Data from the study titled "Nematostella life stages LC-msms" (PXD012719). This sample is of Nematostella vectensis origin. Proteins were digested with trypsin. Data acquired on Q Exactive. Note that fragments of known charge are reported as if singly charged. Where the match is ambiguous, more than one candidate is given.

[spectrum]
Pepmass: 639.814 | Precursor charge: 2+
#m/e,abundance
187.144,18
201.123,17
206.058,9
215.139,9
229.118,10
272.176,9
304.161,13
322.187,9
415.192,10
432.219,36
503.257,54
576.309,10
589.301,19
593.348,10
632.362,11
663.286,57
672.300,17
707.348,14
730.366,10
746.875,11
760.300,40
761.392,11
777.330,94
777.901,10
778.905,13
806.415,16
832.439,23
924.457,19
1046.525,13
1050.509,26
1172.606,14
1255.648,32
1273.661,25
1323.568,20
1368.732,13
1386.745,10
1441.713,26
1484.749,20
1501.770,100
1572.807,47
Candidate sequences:
1. EVSMAEIETAAK, 90%
Elemental formula: C53H91N13O21S; Intensity explained: 9%; Bond coverage: 3 of 11; From protein: ABC-type xenobiotic transporter (NEMVEDRAFT_v1g237874, A7RFK3); Position in protein: 976-987; Measured neutral mass: 1277.613 Da; Residues the ladder does not order: E1-V2, S3-M4, A5-E6, I7-K12
Matched peaks:
m/z 1050.509: y10+
m/z 832.439: y8+
m/z 201.123: a2+
m/z 632.362: y6+
m/z 229.118: b2+